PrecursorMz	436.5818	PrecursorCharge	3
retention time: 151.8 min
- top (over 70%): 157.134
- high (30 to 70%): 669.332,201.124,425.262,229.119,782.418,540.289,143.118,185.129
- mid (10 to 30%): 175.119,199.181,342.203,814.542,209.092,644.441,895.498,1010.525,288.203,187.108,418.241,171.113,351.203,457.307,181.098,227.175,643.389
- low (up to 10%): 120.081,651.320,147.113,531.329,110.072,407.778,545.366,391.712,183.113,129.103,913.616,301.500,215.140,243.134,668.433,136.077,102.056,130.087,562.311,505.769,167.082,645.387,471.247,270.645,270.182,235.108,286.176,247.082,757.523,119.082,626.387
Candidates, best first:
  ALIDLLEDHLR 99%
Modifications: none
Formula: C58H98N16O18
Intensity explained: 70%
Observed mass: 1306.724 Da
Peak labels: [(102.056, "E immonium"), (110.072, "H immonium"), (157.134, "a2"), (175.119, "y1"), (185.129, "b2"), (199.181, "int. LI-CO"), (201.124, "int. ID-CO"), (215.140, "int. LE-CO"), (227.175, "int. LI"), (229.119, "int. ID"), (243.134, "int. LE"), (270.645, "y4^2"), (288.203, "y2"), (342.203, "int. LID"), (391.712, "y6^2"), (425.262, "y3"), (471.247, "int. DLLE"), (505.769, "y8^2"), (540.289, "y4"), (562.311, "y9^2"), (651.320, "y5-H2O"), (669.332, "y5"), (782.418, "y6"), (895.498, "y7"), (1010.525, "y8")]

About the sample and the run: Conditions of this sample: organism: Gallus gallus; fraction: high-pH fraction 7. Digestion of the proteins employed trypsin. Fragment spectra were generated by HCD and measured on Q Exactive.